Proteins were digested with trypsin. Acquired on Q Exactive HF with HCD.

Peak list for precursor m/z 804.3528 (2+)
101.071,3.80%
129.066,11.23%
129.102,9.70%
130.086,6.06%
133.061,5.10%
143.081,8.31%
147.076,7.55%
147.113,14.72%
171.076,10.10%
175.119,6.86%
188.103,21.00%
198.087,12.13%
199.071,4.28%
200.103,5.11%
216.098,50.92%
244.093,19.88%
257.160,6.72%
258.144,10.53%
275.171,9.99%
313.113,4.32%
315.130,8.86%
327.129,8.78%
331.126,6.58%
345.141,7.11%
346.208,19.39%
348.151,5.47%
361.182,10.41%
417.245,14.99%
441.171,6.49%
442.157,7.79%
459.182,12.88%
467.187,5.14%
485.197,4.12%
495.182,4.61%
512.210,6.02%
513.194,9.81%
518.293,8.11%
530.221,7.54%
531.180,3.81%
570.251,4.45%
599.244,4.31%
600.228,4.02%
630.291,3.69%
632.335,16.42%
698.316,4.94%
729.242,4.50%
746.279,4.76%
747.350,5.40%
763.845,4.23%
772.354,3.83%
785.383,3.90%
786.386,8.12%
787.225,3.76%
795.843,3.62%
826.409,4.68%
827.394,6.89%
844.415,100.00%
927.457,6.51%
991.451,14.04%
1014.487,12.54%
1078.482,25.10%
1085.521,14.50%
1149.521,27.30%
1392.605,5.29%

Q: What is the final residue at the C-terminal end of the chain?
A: Lysine, symbol K.

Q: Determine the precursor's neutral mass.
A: The expression (m/z − 1.00728) × 2 evaluates to 1606.691 Da.

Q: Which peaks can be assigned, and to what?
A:
147.11,y1 +K
275.17,y2 +Q
346.21,y3 +A
417.25,y4 +A
518.29,y5 +T
632.34,y6 +N
844.42,y8 +PD
991.45,y9 +M(+15.99)
1078.48,y10 +S
1149.52,y11 +A
1392.61,y13 +DQ
216.10,b2 +NT
331.13,b3 +D
459.18,b4 +Q
530.22,b5 +A
129.10,y1-H2O
130.09,y1-NH3
257.16,y2-H2O
258.14,y2-NH3
826.41,y8-H2O
827.39,y8-NH3
927.46,y9-CH4SO
1014.49,y10-CH4SO
1085.52,y11-CH4SO
630.29,y12-H2O^2+
198.09,b2-H2O
199.07,b2-NH3
313.11,b3-H2O
441.17,b4-H2O
442.16,b4-NH3
512.21,b5-H2O
513.19,b5-NH3
599.24,b6-H2O
600.23,b6-NH3
746.28,b7-H2O
188.10,a2
772.35,precursor-CH4SO^2+
795.84,precursor-NH3^2+
143.08,internal-AA
200.10,internal-QA
244.09,internal-DQ
315.13,internal-DQA
327.13,internal-PDN
345.14,internal-TDQ
570.25,internal-PDNTAA
101.07,imm. Q

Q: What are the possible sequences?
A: NTDQASM(+15.99)PDNTAAQK
Match confidence: almost certain, 99%
Other contenders: nothing close